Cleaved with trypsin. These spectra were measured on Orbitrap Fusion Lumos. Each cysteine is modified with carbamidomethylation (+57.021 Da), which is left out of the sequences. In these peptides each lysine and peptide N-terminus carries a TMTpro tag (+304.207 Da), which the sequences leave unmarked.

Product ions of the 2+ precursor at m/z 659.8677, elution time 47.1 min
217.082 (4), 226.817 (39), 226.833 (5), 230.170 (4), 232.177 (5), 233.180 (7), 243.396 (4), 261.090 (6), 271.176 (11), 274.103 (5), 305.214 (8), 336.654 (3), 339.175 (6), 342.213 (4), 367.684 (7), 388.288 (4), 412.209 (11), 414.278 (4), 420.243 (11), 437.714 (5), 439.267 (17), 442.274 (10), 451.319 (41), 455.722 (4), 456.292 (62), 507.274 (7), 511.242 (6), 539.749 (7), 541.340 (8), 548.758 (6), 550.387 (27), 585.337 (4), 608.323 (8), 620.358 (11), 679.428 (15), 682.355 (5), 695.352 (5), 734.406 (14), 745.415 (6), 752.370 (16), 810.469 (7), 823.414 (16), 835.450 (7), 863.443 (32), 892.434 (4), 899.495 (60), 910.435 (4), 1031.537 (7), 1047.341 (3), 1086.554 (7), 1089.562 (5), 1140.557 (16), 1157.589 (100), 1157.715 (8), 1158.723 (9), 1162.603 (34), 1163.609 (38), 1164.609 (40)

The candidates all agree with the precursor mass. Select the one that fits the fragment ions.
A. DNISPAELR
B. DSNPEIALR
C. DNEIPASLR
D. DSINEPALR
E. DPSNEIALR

Choice D (DSINEPALR). Matches (b and y ions) = 5 for A, 4 for B, 3 for C, 9 for D and 3 for E.

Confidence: 99%
What each peak is: {"y(2)-NH3": 271.176, "intact tag": 305.214, "y(3)-NH3": 342.213, "b(1)": 420.243, "y(4)-NH3": 439.267, "y(4)": 456.292, "b(2)": 507.274, "y(5)": 585.337, "b(3)": 620.358, "y(6)-NH3": 682.355, "b(4)": 734.406, "a(5)": 835.450, "b(5)": 863.443, "y(8)": 899.495, "b(7)": 1031.537}